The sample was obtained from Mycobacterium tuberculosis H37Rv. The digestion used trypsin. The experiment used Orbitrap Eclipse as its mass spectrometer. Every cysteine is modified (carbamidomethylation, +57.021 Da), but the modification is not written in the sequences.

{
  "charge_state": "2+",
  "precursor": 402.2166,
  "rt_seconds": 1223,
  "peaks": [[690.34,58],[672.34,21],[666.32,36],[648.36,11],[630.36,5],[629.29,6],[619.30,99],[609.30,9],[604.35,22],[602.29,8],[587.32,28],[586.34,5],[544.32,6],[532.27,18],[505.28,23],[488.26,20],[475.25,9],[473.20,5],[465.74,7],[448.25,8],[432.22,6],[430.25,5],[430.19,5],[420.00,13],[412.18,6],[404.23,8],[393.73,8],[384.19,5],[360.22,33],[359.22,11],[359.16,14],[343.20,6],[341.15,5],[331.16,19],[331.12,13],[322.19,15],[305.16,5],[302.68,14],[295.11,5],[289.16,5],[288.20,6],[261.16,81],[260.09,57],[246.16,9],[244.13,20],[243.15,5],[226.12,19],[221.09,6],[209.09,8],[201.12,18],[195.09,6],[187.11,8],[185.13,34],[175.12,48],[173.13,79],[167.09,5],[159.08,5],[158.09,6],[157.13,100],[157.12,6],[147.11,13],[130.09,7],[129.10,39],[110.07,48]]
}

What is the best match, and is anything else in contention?
  LASGDVNK - high, 99%

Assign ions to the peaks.
129.10 (y(1)-H2O) | 130.09 (y(1)-NH3) | 147.11 (y(1)) | 157.13 (a(2)) | 159.08 (int. AS) | 185.13 (b(2)) | 243.15 (y(2)-H2O) | 244.13 (y(2)-NH3) | 260.09 (int. SGD) | 261.16 (y(2)) | 331.12 (int. ASGD) | 343.20 (y(3)-NH3) | 359.16 (int. SGDV) | 360.22 (y(3)) | 475.25 (y(4)) | 532.27 (y(5)) | 619.30 (y(6)) | 672.34 (y(7)-H2O) | 690.34 (y(7))

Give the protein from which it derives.
RNA polymerase-binding transcription factor CarD (carD, P9WJG3), residues 96 to 103.

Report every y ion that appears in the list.
y1, y2, y3, y4, y5, y6 and y7.